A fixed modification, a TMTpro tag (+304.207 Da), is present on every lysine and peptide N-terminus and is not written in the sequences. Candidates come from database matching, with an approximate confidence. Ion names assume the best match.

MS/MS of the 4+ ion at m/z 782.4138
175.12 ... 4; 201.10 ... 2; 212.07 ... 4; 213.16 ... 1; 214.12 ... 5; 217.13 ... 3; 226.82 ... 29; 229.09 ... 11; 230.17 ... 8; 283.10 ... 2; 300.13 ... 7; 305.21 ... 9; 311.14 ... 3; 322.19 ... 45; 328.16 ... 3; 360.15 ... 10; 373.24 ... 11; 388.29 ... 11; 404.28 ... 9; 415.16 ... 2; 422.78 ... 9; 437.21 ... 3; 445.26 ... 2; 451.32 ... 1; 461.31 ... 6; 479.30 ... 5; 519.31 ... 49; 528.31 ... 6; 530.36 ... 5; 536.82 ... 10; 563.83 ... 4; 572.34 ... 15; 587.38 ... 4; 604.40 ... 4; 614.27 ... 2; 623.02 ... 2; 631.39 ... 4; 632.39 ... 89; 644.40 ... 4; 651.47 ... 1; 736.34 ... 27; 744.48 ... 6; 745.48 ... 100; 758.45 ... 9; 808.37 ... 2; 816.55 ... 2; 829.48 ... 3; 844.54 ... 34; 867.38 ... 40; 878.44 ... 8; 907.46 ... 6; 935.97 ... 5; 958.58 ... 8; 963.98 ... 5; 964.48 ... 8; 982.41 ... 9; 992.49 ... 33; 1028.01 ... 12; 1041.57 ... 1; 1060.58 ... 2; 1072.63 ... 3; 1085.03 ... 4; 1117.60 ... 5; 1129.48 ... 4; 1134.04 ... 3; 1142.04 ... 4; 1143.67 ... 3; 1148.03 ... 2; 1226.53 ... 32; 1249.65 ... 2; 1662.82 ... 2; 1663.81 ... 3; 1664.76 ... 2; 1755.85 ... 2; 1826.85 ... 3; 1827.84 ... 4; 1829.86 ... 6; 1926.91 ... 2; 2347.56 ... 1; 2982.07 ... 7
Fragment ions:
mz,ion
175.12,y1 +R
322.19,y2 +F
437.21,y3 +D
736.34,y6 +PMA
867.38,y7 +M
982.41,y8 +D
1129.48,y9 +F
1226.53,y10 +P
878.44,y12^2+ +PK
963.98,y15^2+ +GGG
992.49,y16^2+ +G
1028.01,y17^2+ +A
1085.03,y18^2+ +N
1142.04,y19^2+ +N
404.28,b1 +V
519.31,b2 +D
632.39,b3 +I
745.48,b4 +L
844.54,b5 +V
958.58,b6 +N
1072.63,b7 +N
1143.67,b8 +A
604.40,a3
816.55,a5
201.10,internal NN-CO
213.16,internal LV
214.12,internal VN
229.09,internal NN
300.13,internal NNA
328.16,internal VNN
360.15,internal PFD
415.16,internal PMAD
530.36,internal PK
587.38,internal GPK
644.40,internal GGPK
305.21,whole tag
964.48,y15^2+ 13C
Suggested sequence: VDILVNNAGGGGPKPFDMPMADFR 99%
Molecular formula: C127[13C]14H222N32[15N]4O39S2 | Precursor error: -0.8 ppm | Precursor neutral mass: 3125.626 Da | Residues the ladder does not order: P13-K14, P19-A21

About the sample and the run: Enzyme: trypsin. Source instrument: Orbitrap Fusion Lumos.